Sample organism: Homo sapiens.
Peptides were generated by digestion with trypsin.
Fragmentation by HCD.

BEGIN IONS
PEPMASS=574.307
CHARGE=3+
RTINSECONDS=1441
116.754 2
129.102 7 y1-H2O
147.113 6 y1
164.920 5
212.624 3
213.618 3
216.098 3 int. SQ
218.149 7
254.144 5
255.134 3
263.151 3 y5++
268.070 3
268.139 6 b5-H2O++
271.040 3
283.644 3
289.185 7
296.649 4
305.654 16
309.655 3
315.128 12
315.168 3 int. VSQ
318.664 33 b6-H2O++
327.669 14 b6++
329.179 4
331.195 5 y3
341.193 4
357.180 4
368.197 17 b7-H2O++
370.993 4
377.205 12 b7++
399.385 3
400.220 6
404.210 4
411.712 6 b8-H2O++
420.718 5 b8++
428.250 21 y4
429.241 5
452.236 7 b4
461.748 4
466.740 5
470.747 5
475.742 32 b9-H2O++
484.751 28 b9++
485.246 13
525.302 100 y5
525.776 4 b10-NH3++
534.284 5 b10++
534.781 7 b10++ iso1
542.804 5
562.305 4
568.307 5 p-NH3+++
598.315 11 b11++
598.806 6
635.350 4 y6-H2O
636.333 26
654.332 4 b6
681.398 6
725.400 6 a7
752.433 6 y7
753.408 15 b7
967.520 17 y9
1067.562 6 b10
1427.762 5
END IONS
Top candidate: RGTHTTVSQVQPPPSK with an M+1 precursor (90%)
Formula: C73H122N24O24; Matched intensity: 67%; Bond coverage: 10 of 15; Source protein: NCK-interacting protein with SH3 domain (NCKIPSD, Q9NZQ3); Position in protein: 249-264; Species: Homo sapiens